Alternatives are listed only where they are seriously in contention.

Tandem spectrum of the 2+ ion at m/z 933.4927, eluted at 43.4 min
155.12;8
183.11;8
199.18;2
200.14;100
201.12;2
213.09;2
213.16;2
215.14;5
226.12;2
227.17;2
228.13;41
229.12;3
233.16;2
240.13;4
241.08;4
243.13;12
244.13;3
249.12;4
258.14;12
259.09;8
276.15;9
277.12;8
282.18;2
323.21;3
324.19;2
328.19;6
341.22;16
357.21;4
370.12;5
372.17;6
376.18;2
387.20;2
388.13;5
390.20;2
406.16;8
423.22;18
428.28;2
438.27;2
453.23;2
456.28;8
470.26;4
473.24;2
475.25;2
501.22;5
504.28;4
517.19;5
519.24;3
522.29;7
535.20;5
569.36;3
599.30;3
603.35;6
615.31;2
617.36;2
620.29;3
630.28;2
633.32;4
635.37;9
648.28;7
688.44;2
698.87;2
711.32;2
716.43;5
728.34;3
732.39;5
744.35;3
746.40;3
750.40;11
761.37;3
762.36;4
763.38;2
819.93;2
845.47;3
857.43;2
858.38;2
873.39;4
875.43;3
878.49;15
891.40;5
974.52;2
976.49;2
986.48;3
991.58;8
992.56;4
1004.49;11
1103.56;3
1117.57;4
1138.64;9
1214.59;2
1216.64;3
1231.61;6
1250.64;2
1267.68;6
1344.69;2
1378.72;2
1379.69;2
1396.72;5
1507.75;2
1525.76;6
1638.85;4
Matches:
  NILEEEFIKDLVFEK: 0.99
PTMs: none
Molecular formula: C87H136N18O27
Calculated mass: 1864.9822 Da
Error: -6.1 ppm
Explained intensity: 77%
Cleavages seen: 12 of 14
Neutral mass: 1864.971 Da
Order taken from the database: N1-I2, E14-K15
Peak annotations:
a2	200.14
b2	228.13
y3	423.22
b3	341.22
y7	878.49
y2-H2O	258.14
internal LE	243.13
y6	750.40
y2	276.15
y9	1138.64
y5	635.37
internal KDLV	456.28
internal EF	277.12
internal EEF	406.16
internal EE	259.09
y8	991.58
y4	522.29
b10	1231.61
y12	1525.76
y10	1267.68
internal LEE	372.17
internal DLV	328.19
y11	1396.72
y6-H2O	732.39
internal LE-CO	215.14
internal EEEF	535.20
internal EEE	388.13
internal LEEE	501.22
internal EEE-H2O	370.12
internal EF-CO	249.12
y13	1638.85
b4	470.26
y4-H2O	504.28
internal EE-H2O	241.08
internal IKD	357.21
b6	728.34
internal KD	244.13
b3-H2O	323.21
b5	599.30
internal EEFI	519.24
internal DL	229.12
b11	1344.69
b3-NH3	324.19
y5-H2O	617.36
internal DLVF	475.25
internal EFI	390.20
internal IL	227.17
b7-NH3	858.38
internal IL-CO	199.18
y12++	763.38
b10-NH3	1214.59
y12-H2O	1507.75
y11-H2O	1378.72
b6-NH3	711.32
internal DL-CO	201.12
y13++	819.93
y11++	698.87
b4-NH3	453.23
internal VFE	376.18
internal LV	213.16
y11-NH3	1379.69

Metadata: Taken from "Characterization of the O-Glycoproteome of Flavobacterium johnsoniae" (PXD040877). Sample organism: Flavobacterium johnsoniae UW101. Sample details: strain: UW101; material: soluble fraction; extract: SDS-PAGE gel bands, trypsin digest. Cleaved with trypsin. The measurements were made on Orbitrap Fusion Lumos.